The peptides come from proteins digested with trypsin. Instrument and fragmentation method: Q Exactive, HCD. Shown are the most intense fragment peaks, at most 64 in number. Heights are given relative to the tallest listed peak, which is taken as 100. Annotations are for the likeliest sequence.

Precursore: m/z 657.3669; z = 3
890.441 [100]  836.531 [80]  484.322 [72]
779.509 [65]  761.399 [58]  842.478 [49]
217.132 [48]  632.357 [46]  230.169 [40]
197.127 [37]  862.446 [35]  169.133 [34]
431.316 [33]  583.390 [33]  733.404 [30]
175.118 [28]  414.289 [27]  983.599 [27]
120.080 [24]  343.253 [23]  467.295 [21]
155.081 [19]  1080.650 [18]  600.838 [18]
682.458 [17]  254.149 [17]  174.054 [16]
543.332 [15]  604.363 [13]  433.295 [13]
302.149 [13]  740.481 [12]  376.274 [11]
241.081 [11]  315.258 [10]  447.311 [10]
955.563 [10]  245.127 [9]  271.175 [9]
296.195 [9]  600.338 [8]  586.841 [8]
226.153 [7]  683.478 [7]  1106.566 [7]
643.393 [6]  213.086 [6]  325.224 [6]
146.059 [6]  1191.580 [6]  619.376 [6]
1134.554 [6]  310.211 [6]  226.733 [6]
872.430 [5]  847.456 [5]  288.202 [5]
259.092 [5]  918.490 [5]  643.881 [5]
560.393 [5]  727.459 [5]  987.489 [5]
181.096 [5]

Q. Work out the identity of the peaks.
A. 120.080 -> Imm-F, 155.081 -> internal GP, 169.133 -> internal PV-CO, 175.118 -> y1, 197.127 -> internal PV, 217.132 -> internal PF-CO, 230.169 -> tag ion, 241.081 -> internal EE-H2O, 245.127 -> internal PF, 254.149 -> internal GPV, 259.092 -> internal EE, 271.175 -> y2-NH3, 288.202 -> y2, 296.195 -> internal PVV, 302.149 -> internal PFG, 310.211 -> internal PVL, 315.258 -> a1, 343.253 -> b1, 414.289 -> b2, 467.295 -> y4-NH3, 484.322 -> y4, 583.390 -> y5, 604.363 -> a3, 632.357 -> b3, 682.458 -> y6, 733.404 -> a4, 761.399 -> b4, 779.509 -> y7, 836.531 -> y8, 862.446 -> a5, 872.430 -> b5-H2O, 890.441 -> b5, 983.599 -> y9, 987.489 -> b6, 1080.650 -> y10, 1106.566 -> a7, 1134.554 -> b7, 1191.580 -> b8

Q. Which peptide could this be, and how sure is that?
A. [+229.1629]-IAW[+31.9898]EEPFGPVVPVLR 0.90

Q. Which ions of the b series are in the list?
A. b1, b2, b3, b4, b5, b6, b7 and b8.

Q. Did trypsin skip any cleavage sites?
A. Missed cleavages: none.

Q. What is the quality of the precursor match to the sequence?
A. Theory gives m/z 657.3698; the error is then -4.4 ppm.

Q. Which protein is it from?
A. NADP-dependent glyceraldehyde-3-phosphate dehydrogenase (ALDH11A3, Q1WIQ6), residues 387 to 401; number of other genes with the same peptide: 2.